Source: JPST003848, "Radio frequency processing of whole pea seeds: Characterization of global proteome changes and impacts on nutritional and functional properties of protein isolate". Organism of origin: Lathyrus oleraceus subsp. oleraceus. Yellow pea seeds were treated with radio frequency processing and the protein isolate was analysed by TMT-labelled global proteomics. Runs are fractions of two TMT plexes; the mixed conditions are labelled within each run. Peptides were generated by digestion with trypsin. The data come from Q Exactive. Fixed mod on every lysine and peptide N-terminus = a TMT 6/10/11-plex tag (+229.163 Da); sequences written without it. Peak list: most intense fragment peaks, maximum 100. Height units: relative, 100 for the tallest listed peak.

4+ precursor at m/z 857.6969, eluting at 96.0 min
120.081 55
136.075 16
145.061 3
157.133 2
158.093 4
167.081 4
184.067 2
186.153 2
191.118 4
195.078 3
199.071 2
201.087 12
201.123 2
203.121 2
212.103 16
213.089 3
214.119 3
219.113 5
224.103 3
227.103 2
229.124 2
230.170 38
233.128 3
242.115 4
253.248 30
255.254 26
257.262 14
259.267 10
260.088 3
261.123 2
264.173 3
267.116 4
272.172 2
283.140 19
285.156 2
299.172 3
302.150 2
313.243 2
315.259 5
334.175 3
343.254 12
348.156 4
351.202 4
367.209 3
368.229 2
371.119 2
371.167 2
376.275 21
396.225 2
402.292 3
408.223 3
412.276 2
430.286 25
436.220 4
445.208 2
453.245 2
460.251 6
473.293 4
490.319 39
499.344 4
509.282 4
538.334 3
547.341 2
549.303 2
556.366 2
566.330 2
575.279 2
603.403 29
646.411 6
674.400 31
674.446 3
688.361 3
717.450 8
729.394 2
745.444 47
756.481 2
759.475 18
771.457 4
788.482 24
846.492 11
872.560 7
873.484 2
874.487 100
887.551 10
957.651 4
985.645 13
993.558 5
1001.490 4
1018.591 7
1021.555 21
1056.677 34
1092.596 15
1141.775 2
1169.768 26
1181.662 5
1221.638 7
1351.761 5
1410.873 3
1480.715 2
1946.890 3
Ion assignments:
376.28	y1
490.32	y2
603.40	y3
674.45	y4
788.48	y5
887.55	y6
1018.59	y7
1181.66	y8
1351.76	y10
343.25	b1
430.29	b2
745.44	b5
874.49	b6
1021.56	b7
1092.60	b8
1221.64	b9
1480.72	b12
473.29	y2-NH3
771.46	y5-NH3
412.28	b2-H2O
1946.89	b17-NH3
315.26	a1
402.29	a2
499.34	a3
717.45	a5
846.49	a6
993.56	a7
145.06	int SG
191.12	int FA-CO
201.09	int AE
212.10	int NP
214.12	int VN
219.11	int FA
260.09	int SGD
283.14	int PNA
285.16	int VNA
299.17	int NAL
334.18	int GLY
348.16	int FAE
396.23	int PNAL
445.21	int PFAE
453.25	int PNALG
566.33	int PNALGL
120.08	imm(F)
136.08	imm(Y)
230.17	tag ion
Candidate peptides:
* LSPFAEFAESGDSNPNALGLYMVNALNK - near certain, 99%
Modifications: only the fixed ones | Chemical formula: C148[13C]8H241N35[15N]2O47S | Calculated monoisotopic mass: 3426.7535 Da | Error: +1.4 ppm | Bonds covered: 17 of 27 | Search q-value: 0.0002 | Precursor neutral mass: 3426.758 Da | Residues whose order the peaks leave open: P3-A5, S10-D12, S13-L18, G19-L20